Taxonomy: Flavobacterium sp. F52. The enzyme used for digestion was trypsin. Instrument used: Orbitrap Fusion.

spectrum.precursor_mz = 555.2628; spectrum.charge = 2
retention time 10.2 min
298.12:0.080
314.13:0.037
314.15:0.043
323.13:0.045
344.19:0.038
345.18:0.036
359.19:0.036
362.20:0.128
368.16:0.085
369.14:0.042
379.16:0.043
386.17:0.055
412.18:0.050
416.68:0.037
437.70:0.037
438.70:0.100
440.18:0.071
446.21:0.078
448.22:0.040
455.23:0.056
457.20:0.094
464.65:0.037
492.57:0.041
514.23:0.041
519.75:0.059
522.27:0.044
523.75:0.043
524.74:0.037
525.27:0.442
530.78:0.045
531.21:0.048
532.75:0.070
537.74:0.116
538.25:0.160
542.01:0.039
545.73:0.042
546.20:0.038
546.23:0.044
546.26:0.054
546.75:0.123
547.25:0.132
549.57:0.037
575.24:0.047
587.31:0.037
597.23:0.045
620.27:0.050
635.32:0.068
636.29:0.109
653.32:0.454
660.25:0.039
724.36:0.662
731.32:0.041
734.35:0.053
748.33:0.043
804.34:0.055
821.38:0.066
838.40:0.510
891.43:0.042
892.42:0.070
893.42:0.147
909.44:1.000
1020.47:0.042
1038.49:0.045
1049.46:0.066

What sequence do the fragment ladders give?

The 2+ precursor ion, m/z 555.2628, has neutral mass 1108.511 Da.

y series, read from the C-terminus, beginning at water plus a proton (19.018):
y ion 362.20: +343.18 = unidentified residues
y ion 525.27: +163.07 = Y
y ion 653.32: +128.05 = Q
y ion 724.36: +71.04 = A
y ion 838.40: +114.04 = N
y ion 909.44: +71.04 = A
y ion 1038.49: +129.05 = E
MH+ - last y ion: 71.03 = A

From the N-terminus, the b series, with one proton (1.007) as its origin:
b ion 386.17: +385.16 = unidentified residues
b ion 457.20: +71.03 = A
b ion 748.33: +291.13 = a gap, perhaps Q + Y
Subtract the last b ion from the whole peptide (MH+, less water): 343.18 = unidentified residues

Combined: AEANAQY{343.18}. These steps give only the mass of each gap.

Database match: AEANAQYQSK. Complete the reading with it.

The gap of 343.18 is QSK, calculated 343.186.
Its calculated mass is 1108.515 Da, and the precursor gives 1108.511.

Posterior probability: 0.99
Peak assignments: 314.15 NAQ internal, 344.19 y3-H2O, 345.18 y3-NH3, 362.20 y3, 368.16 b4-H2O, 369.14 b4-NH3, 379.16 YQS internal, 386.17 b4, 440.18 b5-NH3, 446.21 y8-H2O^2, 455.23 y8^2, 457.20 b5, 519.75 y9^2, 525.27 y4, 546.26 precursor-H2O^2, 546.75 precursor-NH3^2, 547.25 precursor-NH3^2 iso1, 635.32 y5-H2O, 636.29 y5-NH3, 653.32 y5, 724.36 y6, 748.33 b7, 821.38 y7-NH3, 838.40 y7, 891.43 y8-H2O, 892.42 y8-NH3, 909.44 y8, 1020.47 y9-H2O, 1038.49 y9